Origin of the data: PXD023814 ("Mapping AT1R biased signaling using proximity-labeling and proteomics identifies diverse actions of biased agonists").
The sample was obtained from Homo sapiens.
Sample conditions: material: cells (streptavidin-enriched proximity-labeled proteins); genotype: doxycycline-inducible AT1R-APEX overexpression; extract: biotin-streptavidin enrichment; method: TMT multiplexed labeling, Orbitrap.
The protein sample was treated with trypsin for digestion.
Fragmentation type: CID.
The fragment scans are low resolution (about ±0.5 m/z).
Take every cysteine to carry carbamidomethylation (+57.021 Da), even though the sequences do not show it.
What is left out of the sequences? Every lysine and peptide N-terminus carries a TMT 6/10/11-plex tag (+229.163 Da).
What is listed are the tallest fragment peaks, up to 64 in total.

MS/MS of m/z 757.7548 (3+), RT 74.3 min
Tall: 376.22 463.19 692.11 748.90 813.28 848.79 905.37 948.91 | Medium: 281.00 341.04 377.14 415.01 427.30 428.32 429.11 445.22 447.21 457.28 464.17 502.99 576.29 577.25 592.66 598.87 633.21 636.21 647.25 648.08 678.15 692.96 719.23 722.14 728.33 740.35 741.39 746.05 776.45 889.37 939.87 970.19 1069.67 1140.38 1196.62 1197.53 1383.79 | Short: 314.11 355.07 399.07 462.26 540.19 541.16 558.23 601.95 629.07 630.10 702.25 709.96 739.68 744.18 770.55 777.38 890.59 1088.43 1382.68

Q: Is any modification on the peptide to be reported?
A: Yes. What should be reported: oxidation on M9.

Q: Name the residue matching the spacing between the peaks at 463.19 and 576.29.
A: The gap is 113.10, which matches leucine or isoleucine (L/I), residue mass 113.08.

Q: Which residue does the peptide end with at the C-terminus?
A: Lysine (K).

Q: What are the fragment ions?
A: 376.22 y1, 377.14 y1 iso1, 457.28 b3, 463.19 y2, 464.17 y2 iso1, 558.23 y3-H2O, 576.29 y3, 577.25 y3 iso1, 598.87 b10++, 647.25 y4 or y9++, 692.11 b11++, 702.25 b6, 776.45 y5, 777.38 y5 iso1, 813.28 b13++, 848.79 b14++, 889.37 y6, 905.37 b15++, 948.91 b16++, 1196.62 b10, 1382.68 b11

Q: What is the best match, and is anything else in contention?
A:
1) GAVSSALYM(+15.99)AWLEALSK [secure]

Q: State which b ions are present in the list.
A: b3, b6, b10, b11, b13, b14, b15 and b16.